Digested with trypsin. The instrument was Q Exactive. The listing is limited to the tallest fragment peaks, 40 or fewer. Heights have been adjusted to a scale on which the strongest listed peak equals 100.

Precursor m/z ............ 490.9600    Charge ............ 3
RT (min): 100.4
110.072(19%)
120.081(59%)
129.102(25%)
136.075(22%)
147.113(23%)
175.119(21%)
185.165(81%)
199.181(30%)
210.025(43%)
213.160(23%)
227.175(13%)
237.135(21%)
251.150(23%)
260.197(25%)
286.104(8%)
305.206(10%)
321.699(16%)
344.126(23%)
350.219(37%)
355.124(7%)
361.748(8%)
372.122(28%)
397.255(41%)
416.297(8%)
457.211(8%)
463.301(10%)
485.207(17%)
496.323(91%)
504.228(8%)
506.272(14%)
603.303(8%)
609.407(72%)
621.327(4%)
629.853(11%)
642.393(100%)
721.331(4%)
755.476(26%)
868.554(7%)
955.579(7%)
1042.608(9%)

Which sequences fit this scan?
1) LVDTSSLLPELKR - 90%

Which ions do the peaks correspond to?
y5 = 642.393, a2 = 185.165, y6 = 755.476, b2 = 213.160, y1 = 175.119, y5++ = 321.699, y11++ = 629.853, y3 = 416.297, b6 = 603.303, y7 = 868.554

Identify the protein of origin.
tRNA (cytosine(34)-C(5))-methyltransferase (nsun-2, Q9BL15), residues 334 to 346.